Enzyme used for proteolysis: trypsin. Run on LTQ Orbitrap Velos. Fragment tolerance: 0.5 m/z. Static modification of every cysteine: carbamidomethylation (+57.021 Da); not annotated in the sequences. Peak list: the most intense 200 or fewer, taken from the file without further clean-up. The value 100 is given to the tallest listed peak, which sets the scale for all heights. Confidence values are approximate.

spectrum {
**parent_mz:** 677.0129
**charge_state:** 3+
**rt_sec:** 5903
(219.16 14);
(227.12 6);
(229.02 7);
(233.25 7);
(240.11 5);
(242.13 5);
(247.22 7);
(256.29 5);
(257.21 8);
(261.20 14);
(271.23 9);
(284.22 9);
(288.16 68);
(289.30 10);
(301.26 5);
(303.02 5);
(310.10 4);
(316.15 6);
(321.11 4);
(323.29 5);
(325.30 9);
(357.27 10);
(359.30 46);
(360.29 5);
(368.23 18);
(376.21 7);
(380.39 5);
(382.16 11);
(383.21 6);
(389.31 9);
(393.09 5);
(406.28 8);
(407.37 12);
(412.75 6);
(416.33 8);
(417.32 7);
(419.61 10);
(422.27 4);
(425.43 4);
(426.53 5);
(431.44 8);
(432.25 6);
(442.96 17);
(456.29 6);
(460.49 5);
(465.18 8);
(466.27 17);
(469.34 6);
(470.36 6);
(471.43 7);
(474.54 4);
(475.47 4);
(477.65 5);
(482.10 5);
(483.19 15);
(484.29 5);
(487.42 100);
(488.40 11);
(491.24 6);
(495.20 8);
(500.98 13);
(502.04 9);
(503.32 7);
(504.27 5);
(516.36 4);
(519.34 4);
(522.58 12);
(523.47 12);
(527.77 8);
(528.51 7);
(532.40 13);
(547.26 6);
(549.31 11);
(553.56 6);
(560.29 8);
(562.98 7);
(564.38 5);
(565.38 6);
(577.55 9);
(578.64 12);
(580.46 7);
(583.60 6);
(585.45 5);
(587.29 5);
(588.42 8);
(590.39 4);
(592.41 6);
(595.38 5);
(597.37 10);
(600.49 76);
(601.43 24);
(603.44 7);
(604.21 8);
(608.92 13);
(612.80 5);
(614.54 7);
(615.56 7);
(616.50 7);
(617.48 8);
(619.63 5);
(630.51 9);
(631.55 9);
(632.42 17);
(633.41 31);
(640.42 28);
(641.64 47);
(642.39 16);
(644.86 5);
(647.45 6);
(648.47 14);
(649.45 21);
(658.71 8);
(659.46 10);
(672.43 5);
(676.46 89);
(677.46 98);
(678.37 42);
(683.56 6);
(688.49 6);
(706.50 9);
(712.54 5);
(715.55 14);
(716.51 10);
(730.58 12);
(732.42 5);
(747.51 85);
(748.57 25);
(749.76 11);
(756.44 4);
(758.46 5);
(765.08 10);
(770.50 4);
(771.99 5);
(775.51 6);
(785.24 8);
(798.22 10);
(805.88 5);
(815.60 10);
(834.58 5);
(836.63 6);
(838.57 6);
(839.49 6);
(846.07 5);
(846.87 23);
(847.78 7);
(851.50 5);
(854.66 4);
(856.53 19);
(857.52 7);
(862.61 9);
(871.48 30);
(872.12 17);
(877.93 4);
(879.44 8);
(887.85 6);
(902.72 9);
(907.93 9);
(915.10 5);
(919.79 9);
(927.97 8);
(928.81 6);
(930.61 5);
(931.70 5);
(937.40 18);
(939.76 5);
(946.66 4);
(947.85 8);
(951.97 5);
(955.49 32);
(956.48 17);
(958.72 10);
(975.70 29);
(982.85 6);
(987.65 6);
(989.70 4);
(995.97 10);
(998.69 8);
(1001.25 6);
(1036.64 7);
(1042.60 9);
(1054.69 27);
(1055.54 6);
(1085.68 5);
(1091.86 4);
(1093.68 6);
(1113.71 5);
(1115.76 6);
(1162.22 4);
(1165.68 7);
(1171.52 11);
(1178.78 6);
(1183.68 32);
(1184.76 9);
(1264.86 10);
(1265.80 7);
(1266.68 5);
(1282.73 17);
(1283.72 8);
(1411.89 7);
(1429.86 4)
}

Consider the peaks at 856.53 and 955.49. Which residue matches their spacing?
Subtraction gives 98.96, which matches the residue mass of valine (V) (99.07).

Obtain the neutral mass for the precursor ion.
2028.017 Da = 3 × (m/z − 1.00728).

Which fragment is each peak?
288.16 y2 | 359.30 y3 | 360.29 y3 isotope | 368.23 b4-H2O | 487.42 y4 | 488.40 y4 isotope | 600.49 y5 | 601.43 y5 isotope | 641.64 b12²⁺ | 715.55 b13²⁺ | 730.58 y6-NH3 | 747.51 y6 | 748.57 y6 isotope | 765.08 y13²⁺ | 856.53 b8 | 857.52 b8 isotope | 871.48 b16²⁺ | 955.49 b9 | 956.48 b9 isotope | 975.70 y8 | 1054.69 b10 | 1055.54 b10 isotope | 1183.68 b11 | 1184.76 b11 isotope | 1282.73 b12 | 1283.72 b12 isotope | 1429.86 b13

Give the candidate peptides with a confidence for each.
EAGQDPEEVVEVFLQALR
Chance of being right: 99%

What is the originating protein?
Bifunctional coenzyme A synthase (JEQ12_002733, A0A836A4S7), residues 229 to 246 (shared; other genes: 1).

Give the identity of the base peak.
m/z 487.42 is identified as y4, representing the last 4 residues (QALR), charge 1+.